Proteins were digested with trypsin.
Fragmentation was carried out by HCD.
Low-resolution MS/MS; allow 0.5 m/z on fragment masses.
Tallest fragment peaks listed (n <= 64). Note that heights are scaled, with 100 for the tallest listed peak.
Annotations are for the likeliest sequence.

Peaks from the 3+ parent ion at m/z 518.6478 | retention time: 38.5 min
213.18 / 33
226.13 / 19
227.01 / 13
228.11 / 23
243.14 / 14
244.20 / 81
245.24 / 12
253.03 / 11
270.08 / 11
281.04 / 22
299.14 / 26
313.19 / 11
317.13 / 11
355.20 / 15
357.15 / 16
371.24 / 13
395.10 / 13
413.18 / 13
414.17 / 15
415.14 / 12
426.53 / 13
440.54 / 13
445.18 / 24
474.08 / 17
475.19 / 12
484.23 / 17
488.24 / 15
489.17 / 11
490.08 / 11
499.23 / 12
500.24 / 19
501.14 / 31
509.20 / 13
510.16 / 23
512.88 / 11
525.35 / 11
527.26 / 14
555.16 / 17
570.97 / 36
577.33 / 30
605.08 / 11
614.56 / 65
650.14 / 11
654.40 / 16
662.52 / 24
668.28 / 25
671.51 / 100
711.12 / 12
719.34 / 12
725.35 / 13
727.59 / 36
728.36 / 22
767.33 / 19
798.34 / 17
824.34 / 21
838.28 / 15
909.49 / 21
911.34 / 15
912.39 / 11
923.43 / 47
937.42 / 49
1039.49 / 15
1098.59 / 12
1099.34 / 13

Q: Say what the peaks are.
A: 671.51 y13++; 244.20 y2; 614.56 y5 or y12++; 727.59 y6; 570.97 y11++; 213.18 b2; 226.13 y2-H2O; 357.15 y3; 414.17 b4 or b9++; 512.88 precursor-H2O+++

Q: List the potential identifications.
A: VLNSTGALALKEIPK
Match probability: 0.99

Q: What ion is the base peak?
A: The signal at m/z 671.51 is annotated y13++: the last 13 residues (NSTGALALKEIPK), charge 2+.

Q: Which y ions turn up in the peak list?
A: y2, y3, y6, y11 and y13.

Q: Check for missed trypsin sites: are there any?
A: The enzyme failed to cut after K11, giving a count of 1.

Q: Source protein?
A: Dihydrolipoyl dehydrogenase (pdhD, P21880), residues 163 to 177.